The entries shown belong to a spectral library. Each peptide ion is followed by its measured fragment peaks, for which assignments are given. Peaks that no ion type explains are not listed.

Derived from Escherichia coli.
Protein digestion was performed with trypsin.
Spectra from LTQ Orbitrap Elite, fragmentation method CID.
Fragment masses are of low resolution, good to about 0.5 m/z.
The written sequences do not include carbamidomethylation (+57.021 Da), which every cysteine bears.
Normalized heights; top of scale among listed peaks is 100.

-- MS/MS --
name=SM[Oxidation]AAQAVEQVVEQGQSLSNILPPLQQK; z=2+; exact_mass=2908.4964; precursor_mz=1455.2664
| m/z | Intensität (%) | Zuordnung |
| ---: | ---: | ---: |
| 596.39 | 6 | y5-NH3 |
| 692.45 | 4 | y6-H2O |
| 710.33 | 100 | y6 |
| 711.50 | 28 | y6 isotope |
| 805.66 | 7 | y7-H2O |
| 823.53 | 10 | y7 |
| 936.77 | 3 | y8 |
| 1031.39 | 3 | b10 |
| 1032.63 | 3 | y9-H2O |
| 1050.69 | 7 | y9 |
| 1051.70 | 4 | y9 isotope |
| 1137.55 | 12 | y10 |
| 1337.79 | 5 | y12 |
| 1338.82 | 2 | y12 isotope |
| 1387.65 | 5 | b13 |
| 1522.79 | 17 | y14 |
| 1523.92 | 9 | y14 isotope |
| 1641.94 | 2 | b16-H2O |
| 1650.83 | 4 | y15 |
| 1651.80 | 3 | y15 isotope |
| 1773.03 | 5 | b17 |
| 1780.04 | 5 | y16 |
| 1879.08 | 8 | y17 |
| 1880.05 | 3 | y17 isotope |
Conf.: confident, 99%

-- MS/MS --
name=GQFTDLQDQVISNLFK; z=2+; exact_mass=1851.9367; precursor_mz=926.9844
| m/z | Intensität (%) | Zuordnung |
| ---: | ---: | ---: |
| 294.05 | 19 | y2 |
| 333.08 | 9 | b3 |
| 407.21 | 12 | y3 |
| 417.12 | 7 | b4-NH3 |
| 434.11 | 5 | b4 |
| 521.28 | 24 | y4 |
| 522.31 | 6 | y4 isotope |
| 531.18 | 9 | b5-H2O |
| 549.27 | 6 | b5 |
| 608.31 | 100 | y5 |
| 609.35 | 27 | y5 isotope |
| 644.27 | 12 | b6-H2O |
| 645.41 | 6 | b6-H2O isotope |
| 662.45 | 22 | b6 |
| 663.48 | 6 | b6 isotope |
| 721.37 | 54 | y6 |
| 722.39 | 26 | y6 isotope |
| 772.33 | 9 | b7-H2O |
| 773.39 | 9 | b7-NH3 |
| 790.30 | 16 | b7 |
| 791.43 | 5 | b7 isotope |
| 820.46 | 18 | y7 |
| 821.44 | 11 | y7 isotope |
| 905.27 | 10 | b8 |
| 906.44 | 7 | b8 isotope |
| 948.55 | 17 | y8 |
| 949.54 | 10 | y8 isotope |
| 1033.43 | 9 | b9 |
| 1045.54 | 7 | y9-H2O |
| 1063.56 | 48 | y9 |
| 1064.54 | 30 | y9 isotope |
| 1132.49 | 17 | b10 |
| 1133.52 | 10 | b10 isotope |
| 1191.52 | 30 | y10 |
| 1192.57 | 21 | y10 isotope |
| 1245.46 | 35 | b11 |
| 1246.49 | 17 | b11 isotope |
| 1304.75 | 15 | y11 |
| 1305.63 | 9 | y11 isotope |
| 1332.55 | 6 | b12 |
| 1419.70 | 15 | y12 |
| 1420.72 | 15 | y12 isotope |
| 1520.65 | 10 | y13 |
| 1521.77 | 8 | y13 isotope |
Conf.: confident, 99%